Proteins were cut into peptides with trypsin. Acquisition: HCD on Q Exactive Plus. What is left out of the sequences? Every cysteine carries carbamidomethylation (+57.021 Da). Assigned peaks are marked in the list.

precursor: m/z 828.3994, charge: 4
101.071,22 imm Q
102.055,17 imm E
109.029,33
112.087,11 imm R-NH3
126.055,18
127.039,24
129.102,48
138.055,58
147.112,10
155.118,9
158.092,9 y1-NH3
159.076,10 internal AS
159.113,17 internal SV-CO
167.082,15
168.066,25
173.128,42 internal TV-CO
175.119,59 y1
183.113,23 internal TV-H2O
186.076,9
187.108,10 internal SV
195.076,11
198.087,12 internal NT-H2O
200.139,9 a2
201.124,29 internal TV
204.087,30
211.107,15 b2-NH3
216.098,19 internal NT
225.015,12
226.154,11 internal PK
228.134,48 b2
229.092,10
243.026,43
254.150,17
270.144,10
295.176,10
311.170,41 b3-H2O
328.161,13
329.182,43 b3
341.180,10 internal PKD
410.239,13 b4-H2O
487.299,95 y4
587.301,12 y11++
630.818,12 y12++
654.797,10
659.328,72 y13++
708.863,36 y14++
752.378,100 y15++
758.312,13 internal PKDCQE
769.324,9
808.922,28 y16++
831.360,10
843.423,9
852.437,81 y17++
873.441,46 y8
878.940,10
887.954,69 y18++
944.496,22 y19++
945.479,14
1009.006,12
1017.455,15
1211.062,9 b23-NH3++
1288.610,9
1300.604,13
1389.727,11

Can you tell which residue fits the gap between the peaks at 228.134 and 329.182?
They sit 101.048 apart, and that matches threonine (T) (residue mass 101.048).

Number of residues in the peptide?
Residue count: 31.

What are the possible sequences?
1) LNTVAS[Phospho]PKDCQELASISVGSGSRPSSDLQAR [very high, 98%]

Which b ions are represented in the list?
b2 and b3.